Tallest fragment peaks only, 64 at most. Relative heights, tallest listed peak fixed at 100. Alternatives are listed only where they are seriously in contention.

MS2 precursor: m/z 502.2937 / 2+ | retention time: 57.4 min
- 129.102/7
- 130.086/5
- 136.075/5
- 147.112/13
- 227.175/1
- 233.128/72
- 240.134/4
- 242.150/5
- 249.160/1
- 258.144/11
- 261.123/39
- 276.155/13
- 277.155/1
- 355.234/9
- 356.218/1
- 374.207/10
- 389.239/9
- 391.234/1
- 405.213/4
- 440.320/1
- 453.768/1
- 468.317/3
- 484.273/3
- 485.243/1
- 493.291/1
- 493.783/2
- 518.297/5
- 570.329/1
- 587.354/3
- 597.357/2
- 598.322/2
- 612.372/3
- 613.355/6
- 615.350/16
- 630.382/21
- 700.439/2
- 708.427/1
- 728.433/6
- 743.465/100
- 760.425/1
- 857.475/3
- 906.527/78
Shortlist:
1. PYLQLIEK (99%)
Formula: C48H78N10O13
Intensity explained: 97%
Cleavages seen: 6 of 7
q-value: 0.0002
Neutral mass: 1002.573 Da
Order not fixed by the main ion series: Q4-L5
Interpreted peaks:
147.112 → y1+
276.155 → y2+
389.239 → y3+
630.382 → y5+
743.465 → y6+
906.527 → y7+
453.768 → y7++
261.123 → b2+
374.207 → b3+
615.350 → b5+
728.433 → b6+
857.475 → b7+
129.102 → y1-H2O+
130.086 → y1-NH3+
258.144 → y2-H2O+
612.372 → y5-H2O+
613.355 → y5-NH3+
485.243 → b4-NH3+
598.322 → b5-NH3+
233.128 → a2+
587.354 → a5+
700.439 → a6+
493.291 → parent-H2O++
493.783 → parent-NH3++
227.175 → int(LI)
242.150 → int(LQ)
249.160 → int(YL-CO)
277.155 → int(YL)
355.234 → int(LQL)
356.218 → int(LIE)
405.213 → int(YLQ)
468.317 → int(LQLI)
484.273 → int(QLIE)
518.297 → int(YLQL)
136.075 → imm. Y

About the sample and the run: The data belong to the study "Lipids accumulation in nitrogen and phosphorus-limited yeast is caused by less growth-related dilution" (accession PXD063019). The study covers Yarrowia lipolytica and Rhodotorula toruloides. Conditions of this sample: strain: IFO0880; material: cells; method: label-free data-dependent acquisition, Orbitrap Fusion Lumos. Peptides were produced with trypsin as the protease. Method used for fragmentation: HCD.